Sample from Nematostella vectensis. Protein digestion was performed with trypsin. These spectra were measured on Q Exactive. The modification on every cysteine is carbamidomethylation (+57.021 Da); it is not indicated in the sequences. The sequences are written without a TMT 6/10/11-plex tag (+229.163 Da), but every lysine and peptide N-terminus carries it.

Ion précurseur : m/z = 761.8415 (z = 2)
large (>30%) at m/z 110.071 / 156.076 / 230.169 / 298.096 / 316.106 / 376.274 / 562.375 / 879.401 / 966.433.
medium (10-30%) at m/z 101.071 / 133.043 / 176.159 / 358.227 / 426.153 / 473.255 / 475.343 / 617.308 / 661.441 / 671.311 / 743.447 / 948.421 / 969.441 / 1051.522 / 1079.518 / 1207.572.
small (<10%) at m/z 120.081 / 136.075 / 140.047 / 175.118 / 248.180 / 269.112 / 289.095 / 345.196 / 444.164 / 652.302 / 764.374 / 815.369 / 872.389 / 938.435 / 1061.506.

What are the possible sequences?
QDGSFDSIQCH, almost certain

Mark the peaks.
101.071: imm Q
110.071: imm H
120.081: imm F
133.043: imm C(cam)
156.076: y_1
230.169: tag ion
289.095: int. QC
298.096: y_2-18
316.106: y_2
358.227: b_1
426.153: y_3-18
444.164: y_3
473.255: b_2
617.308: b_4
764.374: b_5
879.401: b_6
938.435: a_7
948.421: b_7-18
966.433: b_7
1051.522: a_8
1061.506: b_8-18
1079.518: b_8
1207.572: b_9

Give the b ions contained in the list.
b1, b2, b4, b5, b6, b7, b8 and b9.